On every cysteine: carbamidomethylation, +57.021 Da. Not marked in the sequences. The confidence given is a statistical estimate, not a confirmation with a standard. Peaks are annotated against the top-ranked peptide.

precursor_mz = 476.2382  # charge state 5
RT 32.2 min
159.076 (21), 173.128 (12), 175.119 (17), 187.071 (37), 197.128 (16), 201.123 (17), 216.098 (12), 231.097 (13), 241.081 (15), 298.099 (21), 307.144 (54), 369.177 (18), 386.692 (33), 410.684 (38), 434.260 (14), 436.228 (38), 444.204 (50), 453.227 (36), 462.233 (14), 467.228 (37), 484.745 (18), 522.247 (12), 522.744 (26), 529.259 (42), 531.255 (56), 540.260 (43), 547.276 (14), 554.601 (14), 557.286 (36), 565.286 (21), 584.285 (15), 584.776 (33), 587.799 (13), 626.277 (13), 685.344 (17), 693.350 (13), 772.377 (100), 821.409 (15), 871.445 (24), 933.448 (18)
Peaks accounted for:
ion	m/z
int(GE-CO)	159.076
int(GE)	187.071
int(SQ)	216.098
a2+	231.097
b2-H2O+	241.081
int(HC)	298.099
y2+	307.144
b3-H2O+	369.177
y6++	386.692
b7-H2O++	410.684
y7++	436.228
y3+	444.204
b8-H2O++	467.228
y9++	529.259
b9-H2O++	531.255
b9++	540.260
y4+	557.286
y10-H2O++	584.285
y10-NH3++	584.776
b10-H2O++	587.799
b5-H2O+	626.277
y5+	685.344
y6+	772.377
y7+	871.445
b8-H2O+	933.448
Peptide candidates:
1. EEKEQHGLQLQGEVSQLHCK (90%)
PTMs: only the fixed ones
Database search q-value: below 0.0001
Protein: Early endosome antigen 1 (Eea1, Q8BL66)
Protein positions: 403-422
Precursor neutral mass: 2376.155 Da
Order not fixed by the main ion series: E1-Q9, L10-Q11, G12-E13, C19-K20

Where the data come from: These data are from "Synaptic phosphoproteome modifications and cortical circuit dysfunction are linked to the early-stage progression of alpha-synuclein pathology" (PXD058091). This one is from Mus musculus. Cleaved with trypsin. Acquisition: HCD on Orbitrap Fusion Lumos.